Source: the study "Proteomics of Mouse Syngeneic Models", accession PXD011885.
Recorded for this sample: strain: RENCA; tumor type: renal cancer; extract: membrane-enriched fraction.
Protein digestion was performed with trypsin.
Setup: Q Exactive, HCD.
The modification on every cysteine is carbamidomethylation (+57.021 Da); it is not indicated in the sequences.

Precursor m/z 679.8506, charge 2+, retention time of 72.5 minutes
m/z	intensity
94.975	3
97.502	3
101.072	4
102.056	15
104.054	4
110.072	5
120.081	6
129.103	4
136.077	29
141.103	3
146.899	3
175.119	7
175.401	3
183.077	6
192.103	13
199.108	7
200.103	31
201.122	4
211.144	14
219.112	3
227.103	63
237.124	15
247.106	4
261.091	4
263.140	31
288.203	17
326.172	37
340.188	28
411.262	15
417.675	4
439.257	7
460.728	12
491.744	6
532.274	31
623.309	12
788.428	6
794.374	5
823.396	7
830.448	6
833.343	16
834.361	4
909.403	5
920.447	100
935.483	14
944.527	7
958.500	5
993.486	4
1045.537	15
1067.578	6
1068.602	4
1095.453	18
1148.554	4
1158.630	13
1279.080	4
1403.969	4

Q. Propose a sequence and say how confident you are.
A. IPEVPGSFPSSNK, 90%

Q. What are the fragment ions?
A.
- 102.056: imm E
- 120.081: imm F
- 129.103: y1-H2O
- 211.144: b2
- 326.172: internal-PEV
- 340.188: b3
- 411.262: a4
- 439.257: b4
- 460.728: y9^2+
- 532.274: y5
- 623.309: y12^2+
- 823.396: y8
- 920.447: y9
- 1148.554: y11